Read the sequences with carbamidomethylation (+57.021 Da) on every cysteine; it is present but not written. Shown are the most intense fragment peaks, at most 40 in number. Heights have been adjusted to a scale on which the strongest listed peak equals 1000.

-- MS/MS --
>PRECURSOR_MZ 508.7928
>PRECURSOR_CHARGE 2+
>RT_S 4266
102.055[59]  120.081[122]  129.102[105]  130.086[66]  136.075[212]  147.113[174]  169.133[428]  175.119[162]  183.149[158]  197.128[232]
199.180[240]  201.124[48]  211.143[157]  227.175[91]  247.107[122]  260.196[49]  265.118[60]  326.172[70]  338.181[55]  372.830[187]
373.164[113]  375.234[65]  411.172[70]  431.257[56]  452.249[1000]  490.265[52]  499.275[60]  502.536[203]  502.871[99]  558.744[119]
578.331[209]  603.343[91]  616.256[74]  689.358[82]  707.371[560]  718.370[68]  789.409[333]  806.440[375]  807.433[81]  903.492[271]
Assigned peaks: 147.113 y1 +K, 260.196 y2 +L, 431.257 y4 +GN, 578.331 y5 +F, 707.371 y6 +E, 806.440 y7 +V, 903.492 y8 +P, 452.249 y8^2+, 211.143 b2 +IP, 129.102 y1-H2O, 130.086 y1-NH3, 689.358 y6-H2O, 789.409 y7-NH3, 183.149 a2, 169.133 int PV-CO, 197.128 int PV, 326.172 int PVE, 102.055 imm E, 120.081 imm F
Proposed sequence: IPVEFGNLK (confidence 0.99)
Mods: none
Intensity explained: 66%
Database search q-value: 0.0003
Protein: Uncharacterized protein (AXG93_1774s1250, A0A176W3H7)
Position in protein: 331-339
Protein's organism: Marchantia polymorpha
Neutral mass: 1015.571 Da

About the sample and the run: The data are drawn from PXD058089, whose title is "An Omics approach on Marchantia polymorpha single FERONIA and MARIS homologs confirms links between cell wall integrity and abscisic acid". Material from Marchantia polymorpha was analysed. Sample conditions: run type: fraction series; material: thallus with rhizoids; pooled conditions: Tak-1, Tak-2, Mpfer-1, Mpmri-1; extract: strong cation exchange fractionation; fraction: SCX fraction 6. Digestion of the proteins employed trypsin. The mass spectrometer used was Q Exactive Plus, with HCD as the fragmentation method.